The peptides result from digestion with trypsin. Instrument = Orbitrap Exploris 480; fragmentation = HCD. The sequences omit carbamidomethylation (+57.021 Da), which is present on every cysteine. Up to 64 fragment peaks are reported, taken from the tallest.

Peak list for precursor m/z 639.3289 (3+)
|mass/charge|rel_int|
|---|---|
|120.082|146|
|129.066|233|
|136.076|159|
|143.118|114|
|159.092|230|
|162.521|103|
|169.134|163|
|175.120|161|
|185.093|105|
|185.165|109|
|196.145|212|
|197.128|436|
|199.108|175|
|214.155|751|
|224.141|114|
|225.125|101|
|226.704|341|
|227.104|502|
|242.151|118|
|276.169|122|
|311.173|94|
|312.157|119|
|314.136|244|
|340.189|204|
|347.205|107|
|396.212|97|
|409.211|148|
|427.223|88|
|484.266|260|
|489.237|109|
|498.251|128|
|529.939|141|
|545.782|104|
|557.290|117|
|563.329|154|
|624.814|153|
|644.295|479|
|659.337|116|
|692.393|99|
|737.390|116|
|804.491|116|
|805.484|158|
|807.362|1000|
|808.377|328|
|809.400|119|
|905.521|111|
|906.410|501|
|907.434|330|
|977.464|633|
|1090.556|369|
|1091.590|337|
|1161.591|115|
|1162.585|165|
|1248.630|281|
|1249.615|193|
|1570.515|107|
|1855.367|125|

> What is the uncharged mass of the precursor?
From (m/z − 1.00728) × 3 we get 1914.965 Da.

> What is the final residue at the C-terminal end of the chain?
Arginine, i.e. R.

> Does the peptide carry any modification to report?
Negative.

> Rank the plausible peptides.
QISPELSALAVYCHATR (0.99)

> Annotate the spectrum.
136.076 (immonium Y), 175.120 (y1), 185.093 (internal-SP), 199.108 (internal-PE-CO), 214.155 (a2), 224.141 (b2-H2O), 225.125 (b2-NH3), 227.104 (internal-PE), 242.151 (b2), 276.169 (y2), 311.173 (b3-H2O), 312.157 (b3-NH3), 314.136 (y5-NH3++), 340.189 (internal-PEL), 347.205 (y3), 409.211 (b4-NH3), 427.223 (internal-ISPE), 484.266 (y4), 489.237 (y8++), 529.939 (y14+++), 545.782 (y9++), 624.814 (y11++), 644.295 (y5), 737.390 (b7-H2O), 807.362 (y6), 809.400 (b8-NH3), 977.464 (y8), 1090.556 (y9), 1161.591 (y10), 1162.585 (y10 iso1), 1248.630 (y11)